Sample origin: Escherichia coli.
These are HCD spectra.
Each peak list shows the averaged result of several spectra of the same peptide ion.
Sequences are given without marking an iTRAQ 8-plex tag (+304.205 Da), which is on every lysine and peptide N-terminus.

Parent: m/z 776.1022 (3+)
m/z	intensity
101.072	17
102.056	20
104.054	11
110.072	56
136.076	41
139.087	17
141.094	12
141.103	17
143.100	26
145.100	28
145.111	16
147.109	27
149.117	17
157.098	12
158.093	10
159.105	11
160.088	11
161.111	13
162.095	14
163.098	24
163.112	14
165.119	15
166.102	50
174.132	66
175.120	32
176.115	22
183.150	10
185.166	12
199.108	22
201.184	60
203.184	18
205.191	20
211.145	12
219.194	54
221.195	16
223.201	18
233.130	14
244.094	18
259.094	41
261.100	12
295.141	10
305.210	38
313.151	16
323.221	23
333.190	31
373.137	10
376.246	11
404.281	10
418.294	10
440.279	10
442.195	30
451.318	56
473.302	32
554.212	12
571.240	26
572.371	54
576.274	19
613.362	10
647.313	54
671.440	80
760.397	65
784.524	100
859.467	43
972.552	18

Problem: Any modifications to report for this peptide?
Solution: No, nothing to report.

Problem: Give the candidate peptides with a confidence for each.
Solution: PAVVIPTNEELVIAQDASR, probability 99%

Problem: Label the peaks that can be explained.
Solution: 175.12 (y1), 333.19 (y3), 576.27 (y5), 647.31 (y6), 760.40 (y7), 859.47 (y8), 972.55 (y9), 473.30 (b2), 572.37 (b3), 671.44 (b4), 784.52 (b5), 158.09 (y1-NH3), 295.14 (int. PTN-H2O), 313.15 (int. PTN), 373.14 (int. NEE), 442.20 (int. PTNE), 571.24 (int. PTNEE), 101.07 (immonium Q), 102.06 (immonium E), 305.21 (intact tag)

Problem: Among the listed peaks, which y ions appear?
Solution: y1, y3, y5, y6, y7, y8 and y9.